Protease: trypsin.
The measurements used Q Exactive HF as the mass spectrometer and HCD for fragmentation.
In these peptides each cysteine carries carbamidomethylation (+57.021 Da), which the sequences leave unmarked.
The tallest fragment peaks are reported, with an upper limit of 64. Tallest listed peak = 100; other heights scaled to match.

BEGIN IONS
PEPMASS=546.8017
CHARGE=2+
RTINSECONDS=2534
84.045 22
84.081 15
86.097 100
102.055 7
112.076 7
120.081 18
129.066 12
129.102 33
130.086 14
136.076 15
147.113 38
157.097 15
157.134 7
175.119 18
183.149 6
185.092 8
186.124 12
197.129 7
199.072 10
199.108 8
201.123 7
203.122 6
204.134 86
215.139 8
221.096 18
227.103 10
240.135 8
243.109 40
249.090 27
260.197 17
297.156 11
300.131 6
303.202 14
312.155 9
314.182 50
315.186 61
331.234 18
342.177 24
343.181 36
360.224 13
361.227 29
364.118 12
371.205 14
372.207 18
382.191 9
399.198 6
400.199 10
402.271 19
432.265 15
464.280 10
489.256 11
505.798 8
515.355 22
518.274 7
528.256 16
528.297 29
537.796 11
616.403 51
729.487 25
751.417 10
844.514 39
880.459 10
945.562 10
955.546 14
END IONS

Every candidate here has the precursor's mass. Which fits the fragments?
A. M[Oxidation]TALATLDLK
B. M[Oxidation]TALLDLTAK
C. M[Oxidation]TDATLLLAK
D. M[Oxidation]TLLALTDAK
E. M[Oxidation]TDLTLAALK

Option E, M[Oxidation]TDLTLAALK. Matching the b and y ions to the spectrum gives 5 for A, 4 for B, 7 for C, 4 for D and 11 for E.

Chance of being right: 99%
Annotation:
84.081 immonium K-NH3
86.097 immonium L/I
129.102 y1-H2O
130.086 y1-NH3
147.113 y1
185.092 b2-CH4SO
221.096 a2
249.090 b2
260.197 y2
331.234 y3
364.118 b3
402.271 y4
464.280 y9-H2O^2+
515.355 y5
537.796 prec-H2O^2+
616.403 y6
729.487 y7
844.514 y8
945.562 y9